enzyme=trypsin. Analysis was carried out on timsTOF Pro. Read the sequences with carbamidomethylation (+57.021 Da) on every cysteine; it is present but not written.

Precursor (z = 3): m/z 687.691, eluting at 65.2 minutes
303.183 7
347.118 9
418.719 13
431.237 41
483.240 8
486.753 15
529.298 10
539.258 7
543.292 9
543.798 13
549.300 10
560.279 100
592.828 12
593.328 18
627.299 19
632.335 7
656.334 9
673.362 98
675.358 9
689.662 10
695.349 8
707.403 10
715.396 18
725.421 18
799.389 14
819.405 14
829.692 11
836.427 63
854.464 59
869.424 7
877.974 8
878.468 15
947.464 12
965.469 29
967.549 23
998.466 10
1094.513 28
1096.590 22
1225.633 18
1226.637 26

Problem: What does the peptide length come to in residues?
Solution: Peptide length = 17 residues.

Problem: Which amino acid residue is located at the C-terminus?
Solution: Residue: arginine (R).

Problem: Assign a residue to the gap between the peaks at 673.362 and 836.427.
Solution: The spacing of 163.065 matches tyrosine (Y), whose residue mass is 163.063.

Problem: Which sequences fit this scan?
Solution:
  KVPLEGTELEEYLEQQR: high, 99%

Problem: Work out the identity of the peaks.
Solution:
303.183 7 n/a
347.118 9 n/a
418.719 13 y6^2+
431.237 41 y3
483.240 8 y7^2+
486.753 15 n/a
529.298 10 n/a
539.258 7 n/a
543.292 9 n/a
543.798 13 n/a
549.300 10 n/a
560.279 100 y4
592.828 12 n/a
593.328 18 n/a
627.299 19 PLEGTE internal
632.335 7 n/a
656.334 9 y5-NH3
673.362 98 y5
675.358 9 n/a
689.662 10 n/a
695.349 8 n/a
707.403 10 b7-H2O
715.396 18 n/a
725.421 18 b7
799.389 14 n/a
819.405 14 y6-NH3
829.692 11 n/a
836.427 63 y6
854.464 59 b8
869.424 7 n/a
877.974 8 n/a
878.468 15 n/a
947.464 12 y7-H2O
965.469 29 y7
967.549 23 b9
998.466 10 n/a
1094.513 28 y8
1096.590 22 b10
1225.633 18 b11
1226.637 26 b11 isotope

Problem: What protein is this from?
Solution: Cleavage and polyadenylation specificity factor subunit 2 (JYZ213_LOCUS28451, A0A818WIM4, Adineta steineri), residues 384 to 400; the same sequence is also encoded elsewhere (other genes: 4).

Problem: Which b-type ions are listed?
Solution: b7, b8, b9, b10 and b11.